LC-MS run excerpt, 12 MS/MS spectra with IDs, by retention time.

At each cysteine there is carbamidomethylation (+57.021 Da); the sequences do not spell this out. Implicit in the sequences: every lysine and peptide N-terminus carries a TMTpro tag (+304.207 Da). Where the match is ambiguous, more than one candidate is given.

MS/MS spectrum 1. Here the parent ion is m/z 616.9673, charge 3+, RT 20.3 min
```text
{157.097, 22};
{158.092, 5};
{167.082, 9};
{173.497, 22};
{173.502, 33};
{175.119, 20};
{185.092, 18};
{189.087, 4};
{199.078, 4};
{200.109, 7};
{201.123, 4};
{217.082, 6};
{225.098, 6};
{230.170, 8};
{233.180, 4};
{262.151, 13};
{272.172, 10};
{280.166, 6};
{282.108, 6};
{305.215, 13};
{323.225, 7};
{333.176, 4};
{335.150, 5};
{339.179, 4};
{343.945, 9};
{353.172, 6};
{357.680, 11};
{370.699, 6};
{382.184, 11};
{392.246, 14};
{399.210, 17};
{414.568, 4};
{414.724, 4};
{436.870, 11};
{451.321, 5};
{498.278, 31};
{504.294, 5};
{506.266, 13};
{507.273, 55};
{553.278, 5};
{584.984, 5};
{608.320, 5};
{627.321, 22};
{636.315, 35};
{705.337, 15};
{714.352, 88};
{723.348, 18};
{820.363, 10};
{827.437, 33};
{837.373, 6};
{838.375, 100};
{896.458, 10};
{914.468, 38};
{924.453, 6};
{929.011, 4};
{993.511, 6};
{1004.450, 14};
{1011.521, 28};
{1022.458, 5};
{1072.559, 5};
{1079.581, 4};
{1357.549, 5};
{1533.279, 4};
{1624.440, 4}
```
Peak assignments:
175.119	y1 +R
262.151	y2 +S
399.210	y3 +H
200.109	y3++
498.278	y4 +V
627.321	y5 +E
714.352	y6 +S
357.680	y6++
827.437	y7 +L
914.468	y8 +S
1011.521	y9 +P
506.266	y9++
392.246	b1 +S
507.273	b2 +D
636.315	b3 +E
723.348	b4 +S
838.375	b5 +D
1022.458	b7 +PS
158.092	y1-NH3
382.184	y3-NH3
896.458	y8-H2O
993.511	y9-H2O
705.337	b4-H2O
820.363	b5-H2O
1004.450	b7-H2O
608.320	a3
157.097	int. PS-CO
167.082	int. PS-H2O
185.092	int. PS
189.087	int. ES-CO
201.123	int. SL
217.082	int. ES
225.098	int. HS
305.215	cleaved tag
Candidate sequences:
1) SDESDPSLSEVHSR, 99%
Mods: only the fixed ones | Source protein: Kinesin family member 21A (Kif21a, A0A8I6A1X3) | Protein's organism: Rattus norvegicus | Precursor neutral mass: 1847.880 Da | Order not shown by the fragments: none

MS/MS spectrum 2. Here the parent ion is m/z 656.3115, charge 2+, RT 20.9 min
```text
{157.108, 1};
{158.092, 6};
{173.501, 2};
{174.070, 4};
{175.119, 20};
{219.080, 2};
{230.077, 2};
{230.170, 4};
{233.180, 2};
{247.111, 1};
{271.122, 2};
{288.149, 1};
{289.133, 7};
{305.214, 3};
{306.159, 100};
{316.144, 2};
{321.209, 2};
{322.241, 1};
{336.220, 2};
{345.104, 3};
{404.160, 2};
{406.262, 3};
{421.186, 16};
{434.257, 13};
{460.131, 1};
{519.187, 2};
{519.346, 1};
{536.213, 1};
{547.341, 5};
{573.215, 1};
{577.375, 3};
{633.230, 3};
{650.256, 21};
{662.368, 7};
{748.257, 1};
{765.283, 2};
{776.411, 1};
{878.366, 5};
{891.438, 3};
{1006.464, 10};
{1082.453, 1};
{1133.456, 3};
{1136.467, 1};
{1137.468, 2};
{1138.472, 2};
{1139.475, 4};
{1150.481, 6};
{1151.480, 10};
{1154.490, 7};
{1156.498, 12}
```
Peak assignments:
175.119	y1 +R
306.159	y2 +M
421.186	y3 +D
536.213	y4 +D
650.256	y5 +N
765.283	y6 +D
878.366	y7 +I
434.257	b1 +E
547.341	b2 +I
662.368	b3 +D
776.411	b4 +N
891.438	b5 +D
1006.464	b6 +D
157.108	y1-H2O
158.092	y1-NH3
288.149	y2-H2O
289.133	y2-NH3
404.160	y3-NH3
519.187	y4-NH3
633.230	y5-NH3
748.257	y6-NH3
406.262	a1
519.346	a2
230.077	int. DN
345.104	int. DND
460.131	int. DNDD
305.214	cleaved tag
Candidate sequences:
1) EIDNDDMR, 99%
Mods: only the fixed ones | Precursor neutral mass: 1310.608 Da | Order not shown by the fragments: none

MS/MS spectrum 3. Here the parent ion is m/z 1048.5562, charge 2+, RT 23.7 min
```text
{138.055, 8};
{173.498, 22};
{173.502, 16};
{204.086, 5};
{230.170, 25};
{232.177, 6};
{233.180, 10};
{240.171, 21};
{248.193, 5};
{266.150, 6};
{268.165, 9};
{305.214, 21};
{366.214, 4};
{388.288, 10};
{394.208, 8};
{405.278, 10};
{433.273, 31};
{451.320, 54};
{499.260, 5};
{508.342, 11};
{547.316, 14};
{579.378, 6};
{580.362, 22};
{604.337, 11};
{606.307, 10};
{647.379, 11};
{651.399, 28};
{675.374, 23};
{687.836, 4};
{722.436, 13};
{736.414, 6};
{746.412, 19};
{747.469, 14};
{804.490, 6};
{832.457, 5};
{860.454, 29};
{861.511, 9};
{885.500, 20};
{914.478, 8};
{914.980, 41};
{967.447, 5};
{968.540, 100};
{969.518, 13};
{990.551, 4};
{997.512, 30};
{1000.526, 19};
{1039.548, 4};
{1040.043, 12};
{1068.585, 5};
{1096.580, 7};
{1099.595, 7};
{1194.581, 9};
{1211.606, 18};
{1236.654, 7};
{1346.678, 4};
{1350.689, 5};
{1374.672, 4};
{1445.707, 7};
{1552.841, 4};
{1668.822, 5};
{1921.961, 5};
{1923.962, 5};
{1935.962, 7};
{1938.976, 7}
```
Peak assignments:
451.320	y1 +K
580.362	y2 +E
651.399	y3 +A
722.436	y4 +A
885.500	y5 +Y
1000.526	y6 +D
1099.595	y7 +V
1236.654	y8 +H
1350.689	y9 +N
433.273	b1 +Q
547.316	b2 +N
604.337	b3 +G
675.374	b4 +A
746.412	b5 +A
860.454	b6 +N
997.512	b7 +H
499.260	b7++
1096.580	b8 +V
1211.606	b9 +D
606.307	b9++
1374.672	b10 +Y
687.836	b10++
1445.707	b11 +A
1194.581	b9-NH3
405.278	a1
647.379	a4
832.457	a6
969.518	a7
1068.585	a8
1346.678	a10
1039.548	p-H2O++
1040.043	p-NH3++
305.214	cleaved tag
Candidate sequences:
1) QNGAANHVDYAAEK, 99%
Mods: only the fixed ones | Source protein: Sodium/potassium/calcium exchanger 2 (Slc24a2, O54701) | Protein's organism: Rattus norvegicus | Precursor neutral mass: 2095.098 Da | Order not shown by the fragments: none

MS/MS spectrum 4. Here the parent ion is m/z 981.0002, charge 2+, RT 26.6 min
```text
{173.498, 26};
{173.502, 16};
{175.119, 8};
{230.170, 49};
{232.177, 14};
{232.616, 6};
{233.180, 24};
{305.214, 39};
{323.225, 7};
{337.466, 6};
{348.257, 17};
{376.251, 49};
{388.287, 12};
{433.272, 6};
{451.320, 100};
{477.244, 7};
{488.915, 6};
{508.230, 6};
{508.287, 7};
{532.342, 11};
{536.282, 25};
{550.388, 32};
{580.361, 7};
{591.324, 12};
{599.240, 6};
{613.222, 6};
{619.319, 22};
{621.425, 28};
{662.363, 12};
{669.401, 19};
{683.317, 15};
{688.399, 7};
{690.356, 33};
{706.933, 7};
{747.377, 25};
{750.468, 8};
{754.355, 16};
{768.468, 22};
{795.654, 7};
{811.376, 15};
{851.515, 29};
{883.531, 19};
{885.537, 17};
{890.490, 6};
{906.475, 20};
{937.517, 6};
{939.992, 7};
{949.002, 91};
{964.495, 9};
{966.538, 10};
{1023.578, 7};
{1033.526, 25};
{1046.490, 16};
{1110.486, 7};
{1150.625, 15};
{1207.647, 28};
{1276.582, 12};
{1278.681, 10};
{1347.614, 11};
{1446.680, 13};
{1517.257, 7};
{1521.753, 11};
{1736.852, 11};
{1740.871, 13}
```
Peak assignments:
451.320	y1 +K
550.388	y2 +V
621.425	y3 +A
750.468	y4 +E
851.515	y5 +T
966.538	y6 +D
1150.625	y8 +PS
1207.647	y9 +G
1278.681	y10 +A
376.251	b1 +A
536.282	b2 +C
683.317	b3 +M(ox)
754.355	b4 +A
811.376	b5 +G
1110.486	b8 +PSD
1521.753	y12-CH4SO
619.319	b3-CH4SO
690.356	b4-CH4SO
747.377	b5-CH4SO
1046.490	b8-CH4SO
1276.582	b10-CH4SO
1347.614	b11-CH4SO
1446.680	b12-CH4SO
348.257	a1
508.287	a2
949.002	p-CH4SO++
305.214	cleaved tag
Candidate sequences:
1) ACM(ox)AGPSDTEAVK, 99%
Mods: oxidation on M3 | Source protein: Kinectin 1 (Ktn1, A0A8I6A4W2) | Protein's organism: Rattus norvegicus | Precursor neutral mass: 1959.986 Da | Order not shown by the fragments: P6-S7

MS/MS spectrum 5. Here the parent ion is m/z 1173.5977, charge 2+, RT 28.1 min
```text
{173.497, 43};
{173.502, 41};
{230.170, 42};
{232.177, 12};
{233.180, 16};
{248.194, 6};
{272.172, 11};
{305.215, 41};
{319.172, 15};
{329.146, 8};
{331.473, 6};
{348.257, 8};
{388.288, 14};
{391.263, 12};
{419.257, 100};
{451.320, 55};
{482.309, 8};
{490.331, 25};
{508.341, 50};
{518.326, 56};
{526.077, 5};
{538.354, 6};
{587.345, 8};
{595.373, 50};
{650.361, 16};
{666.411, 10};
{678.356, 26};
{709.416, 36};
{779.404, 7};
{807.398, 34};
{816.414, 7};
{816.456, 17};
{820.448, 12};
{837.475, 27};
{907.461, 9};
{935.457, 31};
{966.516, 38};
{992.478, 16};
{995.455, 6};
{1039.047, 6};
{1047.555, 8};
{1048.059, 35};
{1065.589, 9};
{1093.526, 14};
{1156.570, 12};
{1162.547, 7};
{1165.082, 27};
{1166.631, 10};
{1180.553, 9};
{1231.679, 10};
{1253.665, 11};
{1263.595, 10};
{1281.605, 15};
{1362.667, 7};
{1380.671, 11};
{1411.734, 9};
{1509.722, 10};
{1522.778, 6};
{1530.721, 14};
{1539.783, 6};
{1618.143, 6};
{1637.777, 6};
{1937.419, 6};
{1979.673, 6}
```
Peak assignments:
451.320	y1 +K
508.341	y2 +G
595.373	y3 +S
709.416	y4 +N
837.475	y5 +Q
966.516	y6 +E
1065.589	y7 +V
1166.631	y8 +T
1253.665	y9 +S
1411.734	y11 +GT
1539.783	y12 +Q
419.257	b1 +N
518.326	b2 +V
678.356	b3 +C
807.398	b4 +E
935.457	b5 +Q
992.478	b6 +G
1093.526	b7 +T
1180.553	b8 +S
1281.605	b9 +T
1380.671	b10 +V
1509.722	b11 +E
1637.777	b12 +Q
820.448	y5-NH3
1522.778	y12-NH3
1162.547	b8-H2O
1263.595	b9-H2O
1362.667	b10-H2O
391.263	a1
490.331	a2
650.361	a3
779.404	a4
907.461	a5
1165.082	p-NH3++
305.215	cleaved tag
Candidate sequences:
1) NVCEQGTSTVEQNSGK, 99%
Mods: only the fixed ones | Precursor neutral mass: 2345.181 Da | Order not shown by the fragments: none

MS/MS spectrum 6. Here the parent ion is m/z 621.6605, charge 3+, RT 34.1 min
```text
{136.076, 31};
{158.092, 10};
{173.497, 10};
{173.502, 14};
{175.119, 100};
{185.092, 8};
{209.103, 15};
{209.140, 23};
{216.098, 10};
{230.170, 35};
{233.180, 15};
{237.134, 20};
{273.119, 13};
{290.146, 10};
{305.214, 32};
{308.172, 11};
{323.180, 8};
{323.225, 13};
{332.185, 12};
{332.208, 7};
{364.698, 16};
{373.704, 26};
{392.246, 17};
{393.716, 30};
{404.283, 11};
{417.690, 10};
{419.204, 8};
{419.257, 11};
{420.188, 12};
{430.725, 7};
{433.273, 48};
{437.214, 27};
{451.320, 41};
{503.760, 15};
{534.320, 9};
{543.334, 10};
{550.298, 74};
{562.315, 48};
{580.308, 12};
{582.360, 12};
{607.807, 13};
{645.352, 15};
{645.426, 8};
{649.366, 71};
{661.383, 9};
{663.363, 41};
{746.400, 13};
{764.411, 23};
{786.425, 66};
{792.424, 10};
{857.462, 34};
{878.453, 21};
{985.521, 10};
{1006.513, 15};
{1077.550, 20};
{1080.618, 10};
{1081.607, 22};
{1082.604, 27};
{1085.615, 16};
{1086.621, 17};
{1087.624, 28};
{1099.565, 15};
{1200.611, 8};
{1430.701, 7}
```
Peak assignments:
175.119	y1 +R
290.146	y2 +D
437.214	y3 +F
550.298	y4 +L
649.366	y5 +V
786.425	y6 +H
393.716	y6++
857.462	y7 +A
985.521	y8 +Q
1099.565	y9 +N
1200.611	y10 +T
1430.701	y12 +ET
433.273	b1 +Q
562.315	b2 +E
663.363	b3 +T
764.411	b4 +T
878.453	b5 +N
1006.513	b6 +Q
1077.550	b7 +A
607.807	b8++ +H
158.092	y1-NH3
273.119	y2-NH3
419.204	y3-H2O
420.188	y3-NH3
645.352	b3-H2O
746.400	b4-H2O
534.320	a2
209.103	int. AH
209.140	int. HV-CO
216.098	int. TN
237.134	int. HV
308.172	int. AHV
305.214	cleaved tag
Candidate sequences:
1) QETTNQAHVLFDR, 99%
Mods: only the fixed ones | Source protein: F-actin monooxygenase (Mical3, A0A8I6A4K7) | Protein's organism: Rattus norvegicus | Precursor neutral mass: 1861.960 Da | Order not shown by the fragments: none

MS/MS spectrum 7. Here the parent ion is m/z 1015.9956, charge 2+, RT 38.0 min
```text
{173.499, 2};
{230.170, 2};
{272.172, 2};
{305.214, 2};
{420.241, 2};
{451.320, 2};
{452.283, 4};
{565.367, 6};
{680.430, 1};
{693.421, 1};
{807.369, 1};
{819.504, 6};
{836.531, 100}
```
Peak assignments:
451.320	y1 +K
693.421	y3 +NQ
420.241	b1 +D
807.369	b4 +EEE
305.214	cleaved tag
Candidate sequences:
1) DEEEMEEAANQK, 90%
Mods: only the fixed ones | Precursor neutral mass: 2029.977 Da | Order not shown by the fragments: M5-A9, N10-Q11

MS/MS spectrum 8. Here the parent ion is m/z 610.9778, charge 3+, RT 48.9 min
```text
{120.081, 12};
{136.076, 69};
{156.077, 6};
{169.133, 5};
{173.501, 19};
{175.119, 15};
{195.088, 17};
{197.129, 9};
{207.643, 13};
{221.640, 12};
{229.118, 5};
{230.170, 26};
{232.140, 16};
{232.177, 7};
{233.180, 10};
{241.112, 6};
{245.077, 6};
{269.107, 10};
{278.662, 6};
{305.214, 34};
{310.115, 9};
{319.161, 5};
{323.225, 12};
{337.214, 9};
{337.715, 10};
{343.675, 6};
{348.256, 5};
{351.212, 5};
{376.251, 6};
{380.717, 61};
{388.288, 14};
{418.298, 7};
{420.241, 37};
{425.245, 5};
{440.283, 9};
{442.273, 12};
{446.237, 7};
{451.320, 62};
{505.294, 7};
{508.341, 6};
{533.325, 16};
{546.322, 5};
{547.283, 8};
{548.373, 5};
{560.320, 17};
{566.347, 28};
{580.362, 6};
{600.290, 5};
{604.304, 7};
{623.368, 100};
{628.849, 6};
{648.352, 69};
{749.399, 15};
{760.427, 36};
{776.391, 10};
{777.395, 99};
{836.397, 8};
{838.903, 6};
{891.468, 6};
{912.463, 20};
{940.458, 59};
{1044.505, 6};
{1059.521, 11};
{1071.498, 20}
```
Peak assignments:
451.320	y1 +K
566.347	y2 +D
623.368	y3 +G
760.427	y4 +H
380.717	y4++
891.468	y5 +M
446.237	y5++
420.241	b1 +D
533.325	b2 +L
648.352	b3 +D
777.395	b4 +E
940.458	b5 +Y
1071.498	b6 +M
749.399	a4
912.463	a5
195.088	int. HG
229.118	int. LD
241.112	int. MH-CO
245.077	int. DE
269.107	int. MH
310.115	int. HGD
136.076	Y immonium
305.214	cleaved tag
Candidate sequences:
1) DLDEYMHGDK, 99%
Mods: only the fixed ones | Source protein: Phosphorylated adapter RNA export protein (Phax, Q63068) | Protein's organism: Rattus norvegicus | Precursor neutral mass: 1829.912 Da | Order not shown by the fragments: none

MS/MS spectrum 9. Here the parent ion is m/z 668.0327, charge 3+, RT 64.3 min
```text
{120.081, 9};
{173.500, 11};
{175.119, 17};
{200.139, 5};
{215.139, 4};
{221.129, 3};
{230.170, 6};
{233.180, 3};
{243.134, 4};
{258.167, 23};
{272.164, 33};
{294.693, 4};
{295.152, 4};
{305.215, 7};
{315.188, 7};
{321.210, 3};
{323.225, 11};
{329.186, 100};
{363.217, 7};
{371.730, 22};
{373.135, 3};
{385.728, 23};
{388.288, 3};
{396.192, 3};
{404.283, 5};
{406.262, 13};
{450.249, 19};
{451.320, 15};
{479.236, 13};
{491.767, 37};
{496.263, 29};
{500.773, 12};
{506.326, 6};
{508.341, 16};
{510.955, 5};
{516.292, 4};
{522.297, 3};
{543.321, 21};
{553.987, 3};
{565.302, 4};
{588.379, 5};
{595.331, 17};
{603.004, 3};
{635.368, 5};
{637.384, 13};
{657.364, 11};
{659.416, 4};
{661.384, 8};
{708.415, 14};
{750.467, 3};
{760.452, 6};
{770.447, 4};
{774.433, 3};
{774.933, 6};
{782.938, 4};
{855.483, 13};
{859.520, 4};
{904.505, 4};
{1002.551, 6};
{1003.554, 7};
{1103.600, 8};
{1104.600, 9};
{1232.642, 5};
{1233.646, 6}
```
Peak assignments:
175.119	y1 +R
496.263	y4 +PSH
595.331	y5 +V
708.415	y6 +I
855.483	y7 +F
1002.551	y8 +F
1103.600	y9 +T
1232.642	y10 +E
406.262	b1 +T
543.321	b2 +H
272.164	b2++
657.364	b3 +N
329.186	b3++
770.447	b4 +I
385.728	b4++
450.249	b5++ +E
500.773	b6++ +T
295.152	y2-NH3
479.236	y4-NH3
491.767	b6-H2O++
565.302	b7-H2O++
215.139	int. IE-CO
243.134	int. IE
396.192	int. TFF
120.081	F immonium
305.215	cleaved tag
1003.554	y8 isotope
1104.600	y9 isotope
1233.646	y10 isotope
Candidate sequences:
1) THNIETFFIVPSHR, 99%
Mods: only the fixed ones | Source protein: Adenylate cyclase type 1 (Adcy1, A0ABK0LB28) | Protein's organism: Rattus norvegicus | Precursor neutral mass: 2001.076 Da | Order not shown by the fragments: P11-H13

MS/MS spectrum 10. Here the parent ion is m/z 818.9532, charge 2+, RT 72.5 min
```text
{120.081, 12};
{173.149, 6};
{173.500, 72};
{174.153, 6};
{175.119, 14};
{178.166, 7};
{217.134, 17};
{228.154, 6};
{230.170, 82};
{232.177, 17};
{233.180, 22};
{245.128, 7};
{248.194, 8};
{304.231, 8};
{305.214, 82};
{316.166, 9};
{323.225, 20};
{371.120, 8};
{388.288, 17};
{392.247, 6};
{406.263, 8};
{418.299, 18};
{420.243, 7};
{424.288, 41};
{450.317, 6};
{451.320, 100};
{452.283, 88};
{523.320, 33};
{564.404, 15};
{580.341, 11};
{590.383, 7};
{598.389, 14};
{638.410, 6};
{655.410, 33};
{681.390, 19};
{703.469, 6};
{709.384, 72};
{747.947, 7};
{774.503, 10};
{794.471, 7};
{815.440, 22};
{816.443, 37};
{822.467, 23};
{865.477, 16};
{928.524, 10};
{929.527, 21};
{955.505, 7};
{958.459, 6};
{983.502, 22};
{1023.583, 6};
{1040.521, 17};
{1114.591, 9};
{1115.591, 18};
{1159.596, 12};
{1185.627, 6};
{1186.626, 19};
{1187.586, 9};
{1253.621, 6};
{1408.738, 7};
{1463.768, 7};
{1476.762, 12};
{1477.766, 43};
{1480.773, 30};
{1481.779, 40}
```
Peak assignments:
451.320	y1 +K
598.389	y2 +F
655.410	y3 +G
815.440	y4 +C
928.524	y5 +I
1114.591	y7 +GE
1185.627	y8 +A
452.283	b1 +F
523.320	b2 +A
580.341	b3 +G
709.384	b4 +E
822.467	b5 +I
424.288	a1
681.390	a4
794.471	a5
120.081	F immonium
305.214	cleaved tag
Candidate sequences:
1) FAGEICGFK, 99%
Mods: only the fixed ones | Source protein: Calsyntenin-1 (Clstn1, Q6Q0N0) | Protein's organism: Rattus norvegicus | Precursor neutral mass: 1635.892 Da | Order not shown by the fragments: none

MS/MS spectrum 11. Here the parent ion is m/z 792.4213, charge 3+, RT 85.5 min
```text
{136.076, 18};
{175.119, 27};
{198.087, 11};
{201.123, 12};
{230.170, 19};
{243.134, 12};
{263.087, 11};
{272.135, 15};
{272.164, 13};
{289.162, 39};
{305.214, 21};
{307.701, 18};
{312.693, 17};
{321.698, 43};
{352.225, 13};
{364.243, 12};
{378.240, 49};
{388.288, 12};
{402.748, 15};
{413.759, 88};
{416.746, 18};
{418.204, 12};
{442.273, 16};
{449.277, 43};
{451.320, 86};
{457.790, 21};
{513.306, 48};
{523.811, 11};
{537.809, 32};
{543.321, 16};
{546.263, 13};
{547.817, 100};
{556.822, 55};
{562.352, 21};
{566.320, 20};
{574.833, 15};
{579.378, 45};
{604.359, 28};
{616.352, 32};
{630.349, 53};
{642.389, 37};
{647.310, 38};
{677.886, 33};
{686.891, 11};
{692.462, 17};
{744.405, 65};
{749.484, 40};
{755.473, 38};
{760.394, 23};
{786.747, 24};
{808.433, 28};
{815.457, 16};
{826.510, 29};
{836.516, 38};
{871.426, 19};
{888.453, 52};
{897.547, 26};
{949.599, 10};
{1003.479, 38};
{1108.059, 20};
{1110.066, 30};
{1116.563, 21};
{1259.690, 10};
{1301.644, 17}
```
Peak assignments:
175.119	y1 +R
289.162	y2 +N
418.204	y3 +E
546.263	y4 +Q
647.310	y5 +T
760.394	y6 +L
888.453	y7 +Q
1003.479	y8 +D
1116.563	y9 +L
1301.644	y11 +GQ
352.225	b3++ +RIE
416.746	b4++ +E
537.809	b6++ +LE
566.320	b7++ +G
1259.690	b8 +Q
630.349	b8++
686.891	b9++ +L
744.405	b10++ +D
808.433	b11++ +Q
272.135	y2-NH3
871.426	y7-NH3
815.457	b4-NH3
677.886	b9-H2O++
786.747	p-NH3+++
305.214	cleaved tag
Candidate sequences:
1) RIEELEGQLDQLTQENR, 99%
Mods: only the fixed ones | Source protein: IQ motif and Sec7 domain ArfGEF 2 (Iqsec2, A0A8I6GKX8) | Protein's organism: Rattus norvegicus | Precursor neutral mass: 2374.242 Da | Order not shown by the fragments: R1-E3, L5-E6

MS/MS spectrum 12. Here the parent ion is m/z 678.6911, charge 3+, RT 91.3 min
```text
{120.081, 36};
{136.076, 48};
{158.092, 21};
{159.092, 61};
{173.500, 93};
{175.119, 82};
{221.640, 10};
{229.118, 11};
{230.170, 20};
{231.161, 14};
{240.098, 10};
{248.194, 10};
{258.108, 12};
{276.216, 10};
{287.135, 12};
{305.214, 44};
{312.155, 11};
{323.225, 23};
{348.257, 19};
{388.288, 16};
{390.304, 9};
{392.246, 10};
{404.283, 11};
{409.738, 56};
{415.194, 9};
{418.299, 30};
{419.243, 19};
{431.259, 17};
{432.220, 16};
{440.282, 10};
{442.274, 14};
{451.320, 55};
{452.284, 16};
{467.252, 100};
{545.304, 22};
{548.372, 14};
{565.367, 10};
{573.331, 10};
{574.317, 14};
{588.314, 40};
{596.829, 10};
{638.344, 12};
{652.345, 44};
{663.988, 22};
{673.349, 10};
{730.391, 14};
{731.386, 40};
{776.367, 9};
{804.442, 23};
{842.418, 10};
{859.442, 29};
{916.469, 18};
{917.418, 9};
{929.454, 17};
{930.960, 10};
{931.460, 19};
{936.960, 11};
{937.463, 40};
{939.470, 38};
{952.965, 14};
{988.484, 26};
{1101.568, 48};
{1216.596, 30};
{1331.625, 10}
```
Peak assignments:
175.119	y1 +R
432.220	y3 +QE
545.304	y4 +I
731.386	y5 +W
859.442	y6 +Q
988.484	y7 +E
1101.568	y8 +L
1216.596	y9 +D
1331.625	y10 +D
231.161	b1++ +R
409.738	b4++ +ELD
467.252	b5++ +D
588.314	b7++ +LE
652.345	b8++ +Q
158.092	y1-NH3
287.135	y2-NH3
415.194	y3-NH3
842.418	y6-NH3
573.331	b2-NH3
916.469	b5-NH3
229.118	int. LD
240.098	int. EQ-H2O
258.108	int. EQ
159.092	W immonium
305.214	cleaved tag
Candidate sequences:
1) RELDDLEQWIQER, 99%
Mods: only the fixed ones | Source protein: Spectrin beta chain, non-erythrocytic 2 (Sptbn2, Q9QWN8) | Protein's organism: Rattus norvegicus | Precursor neutral mass: 2033.051 Da | Order not shown by the fragments: E2-L3, Q11-E12

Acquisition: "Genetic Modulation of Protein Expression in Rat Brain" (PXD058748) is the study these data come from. The sample was sourced from Rattus norvegicus. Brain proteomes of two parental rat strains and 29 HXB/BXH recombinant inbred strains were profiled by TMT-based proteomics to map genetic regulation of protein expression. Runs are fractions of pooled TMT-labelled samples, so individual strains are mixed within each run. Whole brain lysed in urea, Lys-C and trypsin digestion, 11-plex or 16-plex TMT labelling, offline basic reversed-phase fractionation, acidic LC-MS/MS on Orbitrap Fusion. Recorded for this sample: material: whole brain. Protease used: trypsin. Spectra were acquired by HCD fragmentation; the instrument was Orbitrap Fusion.